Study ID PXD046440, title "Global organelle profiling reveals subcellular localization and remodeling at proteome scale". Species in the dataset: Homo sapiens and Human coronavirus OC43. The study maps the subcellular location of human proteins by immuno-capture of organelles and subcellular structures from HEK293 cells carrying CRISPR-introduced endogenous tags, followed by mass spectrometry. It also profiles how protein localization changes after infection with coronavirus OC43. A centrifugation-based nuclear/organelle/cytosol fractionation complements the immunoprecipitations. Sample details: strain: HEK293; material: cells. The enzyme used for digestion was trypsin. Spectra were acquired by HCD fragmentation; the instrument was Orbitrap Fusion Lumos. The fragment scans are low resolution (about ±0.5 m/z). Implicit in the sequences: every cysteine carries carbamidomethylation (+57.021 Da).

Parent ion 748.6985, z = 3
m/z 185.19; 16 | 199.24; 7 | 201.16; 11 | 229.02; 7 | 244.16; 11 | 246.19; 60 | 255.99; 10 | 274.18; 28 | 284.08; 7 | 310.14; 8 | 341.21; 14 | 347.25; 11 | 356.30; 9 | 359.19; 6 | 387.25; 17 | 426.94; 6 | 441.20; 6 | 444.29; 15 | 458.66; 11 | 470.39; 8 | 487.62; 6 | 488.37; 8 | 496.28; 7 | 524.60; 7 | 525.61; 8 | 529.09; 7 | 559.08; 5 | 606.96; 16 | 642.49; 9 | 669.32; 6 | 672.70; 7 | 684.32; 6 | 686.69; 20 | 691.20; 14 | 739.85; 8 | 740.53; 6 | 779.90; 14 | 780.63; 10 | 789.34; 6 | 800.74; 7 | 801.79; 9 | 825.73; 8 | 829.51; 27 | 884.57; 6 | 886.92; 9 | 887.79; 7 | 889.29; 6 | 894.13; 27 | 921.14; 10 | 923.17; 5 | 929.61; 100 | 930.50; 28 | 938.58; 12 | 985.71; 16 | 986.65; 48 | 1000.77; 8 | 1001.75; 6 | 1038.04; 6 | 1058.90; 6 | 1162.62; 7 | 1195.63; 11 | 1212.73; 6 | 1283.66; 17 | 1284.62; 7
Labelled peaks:
mz,ion
444.29,y3
800.74,y6
986.65,y8
1212.73,y10
606.96,y10^2
829.51,y13^2
894.13,y14^2
929.61,y15^2
274.18,b2
387.25,b3
246.19,a2
359.19,a3
458.66,y11^3 or y7^2
Possible sequences:
- CLIAEVWCPEADLQDLRR (confident)
Chemical formula: C96H154N28O30S2
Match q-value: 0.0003
Protein match: V-type proton ATPase 116 kDa subunit a 2 (ATP6V0A2, Q9Y487)
Organism: Homo sapiens
Stretches of unproven order: C1-L2, V6-C8, P9-E10, A11-D12, L13-D15, L16-R18